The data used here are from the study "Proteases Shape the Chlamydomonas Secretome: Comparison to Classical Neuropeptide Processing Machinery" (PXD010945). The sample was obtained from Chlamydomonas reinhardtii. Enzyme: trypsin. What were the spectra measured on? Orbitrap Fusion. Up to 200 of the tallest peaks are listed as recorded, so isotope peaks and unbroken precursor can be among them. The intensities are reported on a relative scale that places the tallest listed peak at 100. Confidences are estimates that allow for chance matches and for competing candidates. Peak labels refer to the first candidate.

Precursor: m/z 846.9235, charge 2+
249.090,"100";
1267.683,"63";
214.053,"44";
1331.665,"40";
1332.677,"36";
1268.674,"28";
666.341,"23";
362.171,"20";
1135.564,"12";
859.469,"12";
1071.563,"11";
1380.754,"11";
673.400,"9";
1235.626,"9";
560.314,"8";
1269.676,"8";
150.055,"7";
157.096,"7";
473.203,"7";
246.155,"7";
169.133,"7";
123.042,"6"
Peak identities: 246.155 = y2+ +AR, 560.314 = y5+ +NSL, 673.400 = y6+ +I, 859.469 = y7+ +W, 1135.564 = y9+ +EM[+15.9949], 1331.665 = y11+ +PV, 666.341 = y11++, 249.090 = b2+ +TM[+15.9949], 362.171 = b3+ +L, 1071.563 = y9-CH4SO+, 1267.683 = y11-CH4SO+, 1380.754 = y12-CH4SO+, 473.203 = int PVEM[+15.9949], 1332.677 = y11+ iso1
Best candidate: TM[+15.9949]LPVEM[+15.9949]WINSLAR, 99%
Elemental formula: C74H121N19O22S2
Intensity explained: 76%
Bonds covered: 7 of 13
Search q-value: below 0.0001
From protein: Arylsulfatase (CHLRE_10g431800v5, A8IB85)
Protein's organism: Chlamydomonas reinhardtii
Observed mass: 1691.832 Da
Order not shown by the fragments: T1-M2, P4-V5, E6-M7, N10-L12, A13-R14